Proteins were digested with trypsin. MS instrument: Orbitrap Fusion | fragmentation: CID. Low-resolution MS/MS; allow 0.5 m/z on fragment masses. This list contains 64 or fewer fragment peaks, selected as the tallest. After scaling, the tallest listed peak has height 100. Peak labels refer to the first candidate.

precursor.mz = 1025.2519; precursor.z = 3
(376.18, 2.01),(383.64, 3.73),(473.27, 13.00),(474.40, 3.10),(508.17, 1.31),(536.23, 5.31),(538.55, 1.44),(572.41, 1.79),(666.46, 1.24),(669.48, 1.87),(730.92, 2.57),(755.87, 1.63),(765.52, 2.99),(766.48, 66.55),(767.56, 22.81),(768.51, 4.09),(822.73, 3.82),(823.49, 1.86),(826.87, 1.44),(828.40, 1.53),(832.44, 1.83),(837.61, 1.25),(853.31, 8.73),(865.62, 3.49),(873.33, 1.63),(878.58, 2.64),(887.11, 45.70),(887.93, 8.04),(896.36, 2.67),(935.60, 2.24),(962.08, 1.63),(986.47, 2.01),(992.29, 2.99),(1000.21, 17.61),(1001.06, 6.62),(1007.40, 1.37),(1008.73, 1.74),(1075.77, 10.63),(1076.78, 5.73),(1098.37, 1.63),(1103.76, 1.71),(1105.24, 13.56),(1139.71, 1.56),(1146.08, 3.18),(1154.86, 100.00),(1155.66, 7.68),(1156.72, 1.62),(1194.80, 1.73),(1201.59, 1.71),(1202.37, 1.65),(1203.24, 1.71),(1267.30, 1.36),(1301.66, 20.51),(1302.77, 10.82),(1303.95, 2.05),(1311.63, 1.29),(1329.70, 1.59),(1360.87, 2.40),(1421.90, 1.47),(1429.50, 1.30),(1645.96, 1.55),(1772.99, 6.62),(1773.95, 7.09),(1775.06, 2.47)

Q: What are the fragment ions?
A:
b15²⁺: 1154.86
y5: 766.48
b10²⁺: 887.11
y5 isotope: 767.56
b18²⁺ or y10: 1301.66
b12²⁺: 1000.21
b14²⁺: 1105.24
y2: 473.27
y8: 1075.77
b10 isotope: 1773.95
b10: 1772.99
y8 isotope: 1076.78
y5²⁺: 383.64
y6: 865.62
y2 isotope: 474.40
b11²⁺: 935.60
y1: 376.18

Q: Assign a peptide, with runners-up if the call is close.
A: {"(+229.16)-EK(+229.16)EELIEEWQPEPLVPPVPK(+229.16)": "secure, 99%"}